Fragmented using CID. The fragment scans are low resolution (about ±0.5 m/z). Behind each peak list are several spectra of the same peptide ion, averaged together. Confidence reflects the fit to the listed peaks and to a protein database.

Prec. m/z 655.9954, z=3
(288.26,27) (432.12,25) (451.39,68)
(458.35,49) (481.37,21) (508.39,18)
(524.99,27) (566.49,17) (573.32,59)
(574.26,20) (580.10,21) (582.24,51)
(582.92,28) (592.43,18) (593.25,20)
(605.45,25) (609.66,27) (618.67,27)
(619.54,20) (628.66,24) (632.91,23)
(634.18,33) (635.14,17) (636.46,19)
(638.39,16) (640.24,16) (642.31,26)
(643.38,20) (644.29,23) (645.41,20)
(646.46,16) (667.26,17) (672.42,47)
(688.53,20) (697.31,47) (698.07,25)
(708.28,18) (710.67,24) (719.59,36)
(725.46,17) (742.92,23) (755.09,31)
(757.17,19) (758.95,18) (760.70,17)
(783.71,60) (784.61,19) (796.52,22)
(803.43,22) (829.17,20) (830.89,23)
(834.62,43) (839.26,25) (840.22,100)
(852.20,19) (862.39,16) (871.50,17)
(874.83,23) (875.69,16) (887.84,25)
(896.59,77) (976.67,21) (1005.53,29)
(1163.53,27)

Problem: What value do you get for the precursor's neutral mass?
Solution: That works out to 1964.964 Da: (m/z − 1.00728) × 3.

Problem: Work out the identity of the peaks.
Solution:
288.26	y2
458.35	y4
573.32	y5
672.42	y6
803.43	y7
1005.53	y9
634.18	y11++
862.39	b4
1163.53	b7
582.24	b7++
697.31	b9++
755.09	b10++
783.71	b11++
840.22	b12++
896.59	b13++
688.53	b9-H2O++
830.89	b12-H2O++
574.26	y5 isotope

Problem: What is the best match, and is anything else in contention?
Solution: [+304.2054]-SFC[+57.0215]YVSDMVDGLIR (prob. 99%)

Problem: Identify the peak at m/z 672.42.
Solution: That's y6 at m/z 672.42, in other words the last 6 residues (VDGLIR), charge 1+.

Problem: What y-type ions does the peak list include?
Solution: y2, y4, y5, y6, y7, y9 and y11.

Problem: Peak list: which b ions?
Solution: b4, b7, b9, b10, b11, b12 and b13.

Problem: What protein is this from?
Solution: UDP-glucuronic acid decarboxylase 3 (UXS3, Q9FIE8), residues 240 to 253.